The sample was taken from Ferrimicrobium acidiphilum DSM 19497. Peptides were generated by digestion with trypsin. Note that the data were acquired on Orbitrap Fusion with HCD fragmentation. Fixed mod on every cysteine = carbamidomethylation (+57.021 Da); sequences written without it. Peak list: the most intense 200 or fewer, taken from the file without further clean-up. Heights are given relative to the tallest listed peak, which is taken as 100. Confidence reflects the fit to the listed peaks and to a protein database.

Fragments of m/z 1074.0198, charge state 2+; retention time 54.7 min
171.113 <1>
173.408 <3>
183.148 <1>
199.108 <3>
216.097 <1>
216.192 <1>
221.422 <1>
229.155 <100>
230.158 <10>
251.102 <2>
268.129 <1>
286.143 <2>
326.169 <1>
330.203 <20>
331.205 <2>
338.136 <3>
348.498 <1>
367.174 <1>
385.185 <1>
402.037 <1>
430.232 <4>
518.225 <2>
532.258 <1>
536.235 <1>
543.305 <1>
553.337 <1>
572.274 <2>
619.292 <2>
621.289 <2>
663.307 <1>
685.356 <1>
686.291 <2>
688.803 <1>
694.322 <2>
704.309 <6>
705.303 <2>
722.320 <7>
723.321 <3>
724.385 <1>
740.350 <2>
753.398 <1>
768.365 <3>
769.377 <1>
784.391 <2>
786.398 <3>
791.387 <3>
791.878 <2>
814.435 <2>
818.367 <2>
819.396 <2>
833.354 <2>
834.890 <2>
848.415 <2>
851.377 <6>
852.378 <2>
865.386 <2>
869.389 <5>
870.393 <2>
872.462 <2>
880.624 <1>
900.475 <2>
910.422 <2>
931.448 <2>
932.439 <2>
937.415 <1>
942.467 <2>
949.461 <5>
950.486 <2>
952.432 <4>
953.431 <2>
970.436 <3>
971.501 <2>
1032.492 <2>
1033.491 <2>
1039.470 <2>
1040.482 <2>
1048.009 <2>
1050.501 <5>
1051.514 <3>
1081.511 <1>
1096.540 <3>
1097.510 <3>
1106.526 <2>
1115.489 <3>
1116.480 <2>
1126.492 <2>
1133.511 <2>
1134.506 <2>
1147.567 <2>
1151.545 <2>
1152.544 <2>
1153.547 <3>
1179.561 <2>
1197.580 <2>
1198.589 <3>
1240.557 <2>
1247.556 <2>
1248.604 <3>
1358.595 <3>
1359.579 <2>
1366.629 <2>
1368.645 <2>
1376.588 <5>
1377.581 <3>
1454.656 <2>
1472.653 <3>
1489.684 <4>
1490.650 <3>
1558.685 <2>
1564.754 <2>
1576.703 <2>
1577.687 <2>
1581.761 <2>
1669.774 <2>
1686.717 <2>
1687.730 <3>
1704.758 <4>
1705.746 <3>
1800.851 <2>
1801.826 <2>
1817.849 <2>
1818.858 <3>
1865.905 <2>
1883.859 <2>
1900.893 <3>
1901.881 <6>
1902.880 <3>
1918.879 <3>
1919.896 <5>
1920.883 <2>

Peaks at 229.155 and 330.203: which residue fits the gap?
The observed gap, 101.048, agrees with the residue mass of threonine (T), 101.048.

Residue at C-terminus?
That is leucine or isoleucine (L/I).

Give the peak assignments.
  229.16 y2 +PL
  330.20 y3 +T
  251.10 b2 +SY
  338.14 b3 +S
  536.24 b5 +PT
  722.32 b6 +W
  869.39 b7 +F
  970.44 b8 +T
  1133.51 b9 +Y
  1247.56 b10 +N
  1376.59 b11 +E
  1489.68 b12 +L
  1576.70 b13 +S
  1704.76 b14 +Q
  1817.85 b15 +I
  1918.88 b16 +T
  553.34 y5-H2O
  518.23 b5-H2O
  704.31 b6-H2O
  851.38 b7-H2O
  952.43 b8-H2O
  1115.49 b9-H2O
  1358.60 b11-H2O
  1359.58 b11-NH3
  1472.65 b12-NH3
  1558.69 b13-H2O
  1687.73 b14-NH3
  1800.85 b15-NH3
  1900.89 b16-H2O
  1901.88 b16-NH3
  694.32 a6
  171.11 internal PT-CO
  199.11 internal PT
  216.10 internal SQ
  268.13 internal SPT-H2O
  286.14 internal SPT
  430.23 internal SQIT
  532.26 internal PTWF
  230.16 y2 isotope
  331.21 y3 isotope
  723.32 b6 isotope
  852.38 b7-H2O isotope
  870.39 b7 isotope
  953.43 b8-H2O isotope
  1134.51 b9 isotope
  1377.58 b11 isotope
  1818.86 b15 isotope
  1902.88 b16-NH3 isotope
  1919.90 b16 isotope

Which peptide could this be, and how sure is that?
SYSPTWFTYNELSQITPL
Confidence: secure

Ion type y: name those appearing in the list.
y2 and y3.

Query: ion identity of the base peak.
m/z 229.155 corresponds to y2, i.e. the last 2 residues (PL), charge 1+.

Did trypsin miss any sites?
Zero.

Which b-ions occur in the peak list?
b2, b3, b5, b6, b7, b8, b9, b10, b11, b12, b13, b14, b15 and b16.